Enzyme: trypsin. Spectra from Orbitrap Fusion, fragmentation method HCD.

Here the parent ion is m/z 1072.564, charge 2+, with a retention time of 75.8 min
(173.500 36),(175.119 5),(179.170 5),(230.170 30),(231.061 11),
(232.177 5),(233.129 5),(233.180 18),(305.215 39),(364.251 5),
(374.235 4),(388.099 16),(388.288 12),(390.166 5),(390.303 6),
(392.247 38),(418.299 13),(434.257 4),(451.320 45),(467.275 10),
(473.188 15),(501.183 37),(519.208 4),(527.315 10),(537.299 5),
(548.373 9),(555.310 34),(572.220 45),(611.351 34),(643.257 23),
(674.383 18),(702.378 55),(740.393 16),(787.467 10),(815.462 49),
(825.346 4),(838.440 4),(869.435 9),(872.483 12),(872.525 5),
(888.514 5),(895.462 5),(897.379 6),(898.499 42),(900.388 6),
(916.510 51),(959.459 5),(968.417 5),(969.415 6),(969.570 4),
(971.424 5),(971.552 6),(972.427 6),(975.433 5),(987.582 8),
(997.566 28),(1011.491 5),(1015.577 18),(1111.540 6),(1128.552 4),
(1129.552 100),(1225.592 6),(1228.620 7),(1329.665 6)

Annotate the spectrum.
451.320	y1 +K[TMTpro]
611.351	y2 +C[Carbamidomethyl]
740.393	y3 +E
869.435	y4 +E
1129.552	y6 +PY
1228.620	y7 +V
1329.665	y8 +T
392.247	b1 +[TMTpro]-S
555.310	b2 +Y
702.378	b3 +F
815.462	b4 +L
916.510	b5 +T
1015.577	b6 +V
1111.540	y6-H2O
537.299	b2-H2O
898.499	b5-H2O
997.566	b6-H2O
364.251	a1
527.315	a2
674.383	a3
787.467	a4
888.514	a5
987.582	a6
390.166	int(PYE)
519.208	int(PYEE)
305.215	intact tag

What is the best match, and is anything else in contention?
[TMTpro]-SYFLTVPYEEC[Carbamidomethyl]K[TMTpro] [secure]

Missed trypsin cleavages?
Missed cleavages: none.